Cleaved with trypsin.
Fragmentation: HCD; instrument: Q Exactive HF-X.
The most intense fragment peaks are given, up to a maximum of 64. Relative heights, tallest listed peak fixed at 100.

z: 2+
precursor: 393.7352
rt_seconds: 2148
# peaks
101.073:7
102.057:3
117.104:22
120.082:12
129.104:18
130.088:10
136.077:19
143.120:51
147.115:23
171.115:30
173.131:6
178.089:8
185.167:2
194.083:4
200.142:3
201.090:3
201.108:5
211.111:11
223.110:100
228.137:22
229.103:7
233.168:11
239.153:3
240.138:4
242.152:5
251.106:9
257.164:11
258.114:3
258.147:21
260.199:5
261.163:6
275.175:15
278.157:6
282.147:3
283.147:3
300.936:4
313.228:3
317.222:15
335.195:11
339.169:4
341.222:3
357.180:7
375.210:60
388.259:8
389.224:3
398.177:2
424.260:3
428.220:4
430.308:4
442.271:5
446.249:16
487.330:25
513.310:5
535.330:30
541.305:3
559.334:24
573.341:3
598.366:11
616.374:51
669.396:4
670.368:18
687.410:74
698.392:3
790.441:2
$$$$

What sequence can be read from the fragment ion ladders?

The 2+ precursor ion, m/z 393.7352, has neutral mass 785.456 Da.

For the y series, read from the C-terminus and start from water plus a proton (19.018):
y1 147.115: +128.097 = K
y2 278.157: +131.042 = M
y3 375.210: +97.053 = P
y4 446.249: +71.039 = A
y5 559.334: +113.085 = L/I
How far from the last y ion to MH+? 227.13 = a gap consistent with A + R, or L/I + N, or Q + V

Reading from the N-terminal end, the b series starts at a proton (1.007):
b2 228.137: +227.130 = a gap consistent with A + R, or L/I + N, or Q + V
b3 341.222: +113.085 = L/I

Sequence with mass gaps: <gap 227.130>LAPMK. Read L as L or I.

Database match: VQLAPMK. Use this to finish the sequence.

227.130: VQ, 227.127 by calculation
The whole peptide comes to 785.447 Da, against 785.456 measured.

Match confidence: secure, 99%
Annotated peaks:
375.210  y3
559.334  y5
147.115  y1
228.137  b2
670.368  y6-NH3
129.104  y1-H2O
446.249  y4
211.111  b2-NH3
130.088  y1-NH3
101.073  Q immonium
278.157  y2
341.222  b3
200.142  a2
313.228  a3
Likely interfering peptide: VAEGLGIK (2+, m/z 393.75): b2 171.115, y2 260.199, y3 317.222, b4 357.180, y4 430.308, y5 487.330, y6 616.374, y7 687.410